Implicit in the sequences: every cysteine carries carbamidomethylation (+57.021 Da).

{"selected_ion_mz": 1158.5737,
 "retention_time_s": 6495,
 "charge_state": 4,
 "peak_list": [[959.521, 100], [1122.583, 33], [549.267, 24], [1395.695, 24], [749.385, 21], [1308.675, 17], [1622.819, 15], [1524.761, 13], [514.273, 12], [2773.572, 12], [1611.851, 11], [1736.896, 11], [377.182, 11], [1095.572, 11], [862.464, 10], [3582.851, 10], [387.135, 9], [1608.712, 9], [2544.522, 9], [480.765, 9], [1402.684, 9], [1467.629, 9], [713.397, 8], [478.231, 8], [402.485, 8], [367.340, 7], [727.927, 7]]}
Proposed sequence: GNVLFTVENTDPECYWLTNWIETILVQSWYPITVATN(deam)SR, 85%
Mods: deamidation on N37 | Elemental formula: C212H312N50O65S | Calculated mass: 4630.2366 Da | Precursor mass error: +6.3 ppm | Explained intensity: 69% | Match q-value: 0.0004 | Taxon: Homo sapiens | Precursor neutral mass: 4630.266 Da
Fragment annotation: 377.18 -> y3; 478.23 -> y4; 549.27 -> y5; 749.39 -> y7; 862.46 -> y8; 959.52 -> y9; 1122.58 -> y10; 1308.68 -> y11; 1395.70 -> y12; 1622.82 -> y14; 514.27 -> b5-NH3; 713.40 -> b7-H2O; 387.14 -> int(PEC)

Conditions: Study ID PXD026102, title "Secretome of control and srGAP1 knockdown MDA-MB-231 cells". organism=Homo sapiens. The peptides result from digestion with trypsin. MS instrument: Q Exactive HF.